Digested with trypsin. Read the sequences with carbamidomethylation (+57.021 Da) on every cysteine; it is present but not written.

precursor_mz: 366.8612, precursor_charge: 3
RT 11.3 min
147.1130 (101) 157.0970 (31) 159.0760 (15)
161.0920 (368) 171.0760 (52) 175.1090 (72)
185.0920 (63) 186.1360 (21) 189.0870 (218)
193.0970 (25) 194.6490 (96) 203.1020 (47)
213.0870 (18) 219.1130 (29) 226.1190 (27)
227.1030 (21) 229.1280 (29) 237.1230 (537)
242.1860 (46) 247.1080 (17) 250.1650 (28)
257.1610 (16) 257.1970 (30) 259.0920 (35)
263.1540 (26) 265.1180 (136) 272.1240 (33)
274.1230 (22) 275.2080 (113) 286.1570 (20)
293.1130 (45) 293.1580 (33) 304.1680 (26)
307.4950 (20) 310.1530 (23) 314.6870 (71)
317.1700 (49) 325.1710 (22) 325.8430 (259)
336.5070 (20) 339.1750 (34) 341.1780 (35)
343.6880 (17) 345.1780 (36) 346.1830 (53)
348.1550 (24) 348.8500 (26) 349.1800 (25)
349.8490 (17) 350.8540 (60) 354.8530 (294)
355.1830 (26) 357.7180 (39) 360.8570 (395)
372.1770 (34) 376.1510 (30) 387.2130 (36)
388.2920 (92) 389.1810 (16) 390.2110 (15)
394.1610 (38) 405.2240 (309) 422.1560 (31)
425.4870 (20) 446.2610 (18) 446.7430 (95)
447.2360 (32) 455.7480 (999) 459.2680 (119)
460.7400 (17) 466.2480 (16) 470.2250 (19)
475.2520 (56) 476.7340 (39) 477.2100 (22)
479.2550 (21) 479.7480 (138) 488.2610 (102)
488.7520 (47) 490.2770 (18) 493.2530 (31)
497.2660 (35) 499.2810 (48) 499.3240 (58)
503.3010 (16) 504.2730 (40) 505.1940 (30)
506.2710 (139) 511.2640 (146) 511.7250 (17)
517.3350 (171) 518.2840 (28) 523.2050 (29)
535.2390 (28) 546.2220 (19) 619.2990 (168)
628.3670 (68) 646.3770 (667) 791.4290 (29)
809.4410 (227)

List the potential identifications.
1) STTYEEIKK (confidence 0.99)

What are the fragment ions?
147.1130: y1+, 275.2080: y2+, 388.2920: y3+, 194.6490: y3++, 517.3350: y4+, 646.3770: y5+, 809.4410: y6+, 405.2240: y6++, 455.7480: y7++, 304.1680: y7+++, 506.2710: y8++, 189.0870: b2+, 476.7340: b8++, 257.1970: y2-H2O+, 186.1360: y3-NH3++, 499.3240: y4-H2O+, 250.1650: y4-H2O++, 628.3670: y5-H2O+, 314.6870: y5-H2O++, 791.4290: y6-H2O+, 446.7430: y7-H2O++, 447.2360: y7-NH3++, 497.2660: y8-H2O++, 171.0760: b2-H2O+, 272.1240: b3-H2O+, 161.0920: a2+, 360.8570: precursor-H2O+++, 175.1090: int TT-CO, 185.0920: int TT-H2O, 203.1020: int TT, 237.1230: int TY-CO, 242.1860: int IK, 247.1080: int TY-H2O, 259.0920: int EE, 265.1180: int TY, 293.1130: int YE, 372.1770: int EEI, 376.1510: int TYE-H2O, 394.1610: int TYE, 422.1560: int YEE, 523.2050: int TYEE, 535.2390: int YEEI